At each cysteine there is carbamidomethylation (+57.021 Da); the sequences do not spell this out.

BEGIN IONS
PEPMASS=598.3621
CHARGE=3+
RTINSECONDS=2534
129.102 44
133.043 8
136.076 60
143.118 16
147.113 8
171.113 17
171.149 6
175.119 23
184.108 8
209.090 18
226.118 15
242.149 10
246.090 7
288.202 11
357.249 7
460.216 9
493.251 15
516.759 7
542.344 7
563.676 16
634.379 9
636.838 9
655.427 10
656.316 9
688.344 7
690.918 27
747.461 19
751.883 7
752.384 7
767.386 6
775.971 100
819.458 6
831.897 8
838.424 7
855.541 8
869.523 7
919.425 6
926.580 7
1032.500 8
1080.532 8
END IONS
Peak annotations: 175.12 (y1 +R), 869.52 (y8), 634.38 (y11 2+ +LRE), 690.92 (y12 2+ +I), 747.46 (y13 2+ +I), 775.97 (y14 2+ +G), 226.12 (b2-NH3)
Best candidate: NKGIILREPSVVAIQR
Confidence in the match: 90%
Elemental formula: C79H141N25O22 | Calculated mass: 1792.0683 Da | Mass error: -2.1 ppm | Share of listed intensity explained: 34%

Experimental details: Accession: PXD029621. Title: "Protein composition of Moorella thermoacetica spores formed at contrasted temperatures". Sample species: Moorella thermoacetica ATCC 39073. Experimental condition: strain: ATCC 39073; material: spores; treatment: sporulation at 55 °C; medium: meat liver agar; extract: total spore protein extract. Proteolytic enzyme: trypsin. Precursors were fragmented using HCD; instrument: Exactive Plus.